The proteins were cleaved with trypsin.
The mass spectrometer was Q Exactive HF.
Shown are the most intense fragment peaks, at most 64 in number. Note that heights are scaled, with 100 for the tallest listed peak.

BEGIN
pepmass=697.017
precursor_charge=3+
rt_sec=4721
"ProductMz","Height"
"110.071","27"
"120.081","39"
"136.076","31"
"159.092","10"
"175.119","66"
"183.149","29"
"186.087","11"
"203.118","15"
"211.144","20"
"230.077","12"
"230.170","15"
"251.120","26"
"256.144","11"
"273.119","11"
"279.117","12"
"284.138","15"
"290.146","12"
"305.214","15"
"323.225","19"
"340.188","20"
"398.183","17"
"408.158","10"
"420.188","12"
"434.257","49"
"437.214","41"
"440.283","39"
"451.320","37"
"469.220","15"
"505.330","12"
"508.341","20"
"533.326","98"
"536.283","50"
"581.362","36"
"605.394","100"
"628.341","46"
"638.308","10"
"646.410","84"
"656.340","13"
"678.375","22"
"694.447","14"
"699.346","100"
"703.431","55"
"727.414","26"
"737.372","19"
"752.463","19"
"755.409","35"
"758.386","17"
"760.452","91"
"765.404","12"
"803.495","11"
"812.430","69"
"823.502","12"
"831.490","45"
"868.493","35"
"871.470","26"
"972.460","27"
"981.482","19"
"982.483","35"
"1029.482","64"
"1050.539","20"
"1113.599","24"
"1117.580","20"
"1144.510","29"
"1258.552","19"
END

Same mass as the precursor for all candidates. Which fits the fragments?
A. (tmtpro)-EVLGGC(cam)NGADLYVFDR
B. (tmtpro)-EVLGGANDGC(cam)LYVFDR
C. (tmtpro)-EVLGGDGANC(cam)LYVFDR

B: (tmtpro)-EVLGGANDGC(cam)LYVFDR.

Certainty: 0.99
Explained peaks: 175.119: y1+; 290.146: y2+; 437.214: y3+; 536.283: y4+; 699.346: y5+; 812.430: y6+; 972.460: y7+; 1029.482: y8+; 1144.510: y9+; 1258.552: y10+; 434.257: b1+; 533.326: b2+; 646.410: b3+; 703.431: b4+; 760.452: b5+; 831.490: b6+; 1117.580: b9+; 273.119: y2-NH3+; 420.188: y3-NH3+; 505.330: a2+; 803.495: a6+; 186.087: int AN; 230.077: int ND; 120.081: F immonium; 136.076: Y immonium; 305.214: intact tag
Further peaks fit a co-eluting peptide: (tmtpro)-MYGVLPWNAFPGK(tmtpro)/3 at m/z 696.72, with 451.320: y1+; 508.341: y2+; 605.394: y3+; 656.340: b3+; 752.463: y4+; 755.409: b4+; 823.502: y5+; 868.493: b5+